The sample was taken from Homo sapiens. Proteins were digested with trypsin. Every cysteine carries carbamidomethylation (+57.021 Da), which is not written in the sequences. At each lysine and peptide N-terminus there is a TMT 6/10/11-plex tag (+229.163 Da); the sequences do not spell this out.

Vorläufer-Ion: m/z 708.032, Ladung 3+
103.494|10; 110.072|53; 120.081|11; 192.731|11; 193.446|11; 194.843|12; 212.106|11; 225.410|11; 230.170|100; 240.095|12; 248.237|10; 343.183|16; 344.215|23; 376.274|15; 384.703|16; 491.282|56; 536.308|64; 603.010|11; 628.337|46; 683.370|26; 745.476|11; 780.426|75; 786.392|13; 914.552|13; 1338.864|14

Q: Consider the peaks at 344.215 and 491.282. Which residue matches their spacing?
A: Measured gap 147.067 versus residue mass 147.068: a match to phenylalanine (F).

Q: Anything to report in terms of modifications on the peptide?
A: The answer is no.

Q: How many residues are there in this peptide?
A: 14 amino acid residues.

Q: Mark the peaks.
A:
* 376.274 = y1 +K
* 536.308 = y2 +C
* 683.370 = y3 +F
* 780.426 = y4 +P
* 344.215 = b1 +N
* 491.282 = b2 +F
* 628.337 = b3 +H
* 343.183 = b4²⁺ +G
* 384.703 = b5-H2O²⁺
* 110.072 = H immonium
* 120.081 = F immonium
* 230.170 = whole tag

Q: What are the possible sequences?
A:
- NFHGTAEQDLPFCK, 99%